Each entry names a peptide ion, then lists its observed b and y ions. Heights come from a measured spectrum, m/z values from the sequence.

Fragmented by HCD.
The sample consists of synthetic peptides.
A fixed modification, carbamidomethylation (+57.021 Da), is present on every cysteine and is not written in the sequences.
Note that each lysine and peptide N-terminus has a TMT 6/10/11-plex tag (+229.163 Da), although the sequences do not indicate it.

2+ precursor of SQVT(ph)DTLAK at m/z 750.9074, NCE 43
317.202	65	b1
376.276	100	y1
445.261	92	b2
447.313	55	y2
544.329	23	b3
560.397	26	y3
661.445	50	y4
776.472	17	y5

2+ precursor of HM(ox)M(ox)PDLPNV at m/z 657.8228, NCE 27
232.129	5	y2
329.182	100	y3
367.229	3	b1
437.193	28	b5++
442.266	8	y4
493.735	37	b6++
514.265	2	b2
542.262	11	b7++
599.283	26	b8++
654.346	4	y6
661.300	8	b3
873.380	15	b5
986.464	76	b6

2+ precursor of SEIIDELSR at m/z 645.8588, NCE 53
175.119	66	y1
262.151	15	y2
317.202	32	b1
375.235	15	y3
446.245	100	b2
504.278	23	y4
559.329	39	b3
619.305	2	y5
672.413	6	b4
732.389	1	y6
787.440	22	b5
845.473	1	y7
916.482	2	b6

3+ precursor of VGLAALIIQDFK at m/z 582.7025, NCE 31
262.176	2	y2++
376.276	24	y1
383.718	5	y4++
440.260	5	y5++
499.344	2	b3
523.344	44	y2
570.381	9	b4
638.371	56	y3
641.418	60	b5
754.502	100	b6
766.430	53	y4
867.586	58	b7
879.514	23	y5
980.671	9	b8